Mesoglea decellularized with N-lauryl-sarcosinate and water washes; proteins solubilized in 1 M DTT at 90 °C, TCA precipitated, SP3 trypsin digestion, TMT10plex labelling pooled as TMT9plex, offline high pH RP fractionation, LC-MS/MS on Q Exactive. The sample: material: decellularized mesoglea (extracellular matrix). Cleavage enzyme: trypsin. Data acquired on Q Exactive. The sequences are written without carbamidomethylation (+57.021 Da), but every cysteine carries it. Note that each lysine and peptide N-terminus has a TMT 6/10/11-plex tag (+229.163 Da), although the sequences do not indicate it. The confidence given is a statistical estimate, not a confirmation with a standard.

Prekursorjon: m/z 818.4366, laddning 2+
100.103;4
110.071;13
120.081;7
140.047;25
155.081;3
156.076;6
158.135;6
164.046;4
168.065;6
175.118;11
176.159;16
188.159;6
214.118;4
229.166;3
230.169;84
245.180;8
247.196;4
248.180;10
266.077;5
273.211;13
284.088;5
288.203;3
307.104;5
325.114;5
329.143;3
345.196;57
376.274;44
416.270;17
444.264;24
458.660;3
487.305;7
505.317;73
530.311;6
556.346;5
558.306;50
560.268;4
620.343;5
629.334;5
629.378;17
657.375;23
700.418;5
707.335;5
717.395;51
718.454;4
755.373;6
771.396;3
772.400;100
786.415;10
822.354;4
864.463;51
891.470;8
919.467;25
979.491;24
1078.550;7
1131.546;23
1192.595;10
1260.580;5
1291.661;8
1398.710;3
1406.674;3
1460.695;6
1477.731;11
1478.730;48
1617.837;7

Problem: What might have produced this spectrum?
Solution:
* DVNVDFPDEK, near certain

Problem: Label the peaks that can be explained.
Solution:
376.274: y1
505.317: y2
620.343: y3
717.395: y4
864.463: y5
979.491: y6
1078.550: y7
1192.595: y8
1291.661: y9
345.196: b1
444.264: b2
558.306: b3
657.375: b4
772.400: b5
919.467: b6
1131.546: b8
1260.580: b9
487.305: y2-H2O
755.373: b5-NH3
416.270: a2
530.311: a3
629.378: a4
891.470: a6
214.118: VN internal
329.143: NVD internal
120.081: F immonium
230.169: tag ion

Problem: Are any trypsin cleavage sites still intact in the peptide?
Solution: No.